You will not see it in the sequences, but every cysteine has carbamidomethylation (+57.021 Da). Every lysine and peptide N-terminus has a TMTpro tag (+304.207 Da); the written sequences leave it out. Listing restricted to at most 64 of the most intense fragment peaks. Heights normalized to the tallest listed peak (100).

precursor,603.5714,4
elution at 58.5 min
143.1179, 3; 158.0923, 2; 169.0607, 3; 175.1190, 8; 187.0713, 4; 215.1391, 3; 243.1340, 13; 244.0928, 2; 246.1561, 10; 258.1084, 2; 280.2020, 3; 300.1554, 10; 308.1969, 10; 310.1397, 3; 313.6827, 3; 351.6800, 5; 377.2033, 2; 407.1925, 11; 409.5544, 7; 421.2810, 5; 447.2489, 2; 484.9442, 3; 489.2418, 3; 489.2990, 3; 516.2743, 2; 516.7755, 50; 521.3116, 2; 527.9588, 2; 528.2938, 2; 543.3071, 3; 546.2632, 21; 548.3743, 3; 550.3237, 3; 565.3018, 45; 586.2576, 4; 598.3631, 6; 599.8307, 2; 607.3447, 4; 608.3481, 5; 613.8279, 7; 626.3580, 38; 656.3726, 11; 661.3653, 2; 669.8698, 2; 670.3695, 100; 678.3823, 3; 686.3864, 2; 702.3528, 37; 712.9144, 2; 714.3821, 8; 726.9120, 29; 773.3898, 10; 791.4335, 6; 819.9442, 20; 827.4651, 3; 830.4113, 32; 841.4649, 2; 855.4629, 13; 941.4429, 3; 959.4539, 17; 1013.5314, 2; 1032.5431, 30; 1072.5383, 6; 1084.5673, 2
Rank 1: PSHPPPDPPILEGAVGGNEAR, probability 0.99
Modified residues: only the fixed ones; Molecular formula: C100[13C]7H168N28[15N]2O33; Mass error: -0.0 ppm; Cleavages seen: 14 of 20; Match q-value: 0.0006; Species: Mus musculus; Measured neutral mass: 2410.256 Da; Stretches of unproven order: P1-S2, P4-D7, V15-G16, N18-E19
Assignments: 175.1190 (y1); 246.1561 (y2); 489.2418 (y4); 546.2632 (y5); 702.3528 (y7); 351.6800 (y7^2); 773.3898 (y8); 830.4113 (y9); 959.4539 (y10); 1072.5383 (y11); 489.2990 (b2); 626.3580 (b3); 313.6827 (b3^2); 1032.5431 (b7); 516.7755 (b7^2); 565.3018 (b8^2); 613.8279 (b9^2); 670.3695 (b10^2); 726.9120 (b11^2); 791.4335 (b12^2); 819.9442 (b13^2); 855.4629 (b14^2); 158.0923 (y1-NH3); 586.2576 (y6-NH3); 407.1925 (y9-NH3^2); 941.4429 (y10-H2O); 608.3481 (b3-H2O); 661.3653 (b10-H2O^2); 598.3631 (a3); 169.0607 (internal-EG-H2O); 187.0713 (internal-EG); 215.1391 (internal-LE-CO); 243.1340 (internal-LE); 244.0928 (internal-NE); 258.1084 (internal-EGA); 300.1554 (internal-LEG); 308.1969 (internal-PPI); 310.1397 (internal-PPD); 421.2810 (internal-PPIL); 550.3237 (internal-PPILE); 607.3447 (internal-PPILEG)

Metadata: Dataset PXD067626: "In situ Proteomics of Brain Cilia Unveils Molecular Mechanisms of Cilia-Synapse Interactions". The sample analysed here came from Mus musculus. Experimental condition: extract: streptavidin-enriched biotinylated proteins; fraction: fraction 3. Proteins were subjected to digestion with trypsin. Ions fragmented via HCD.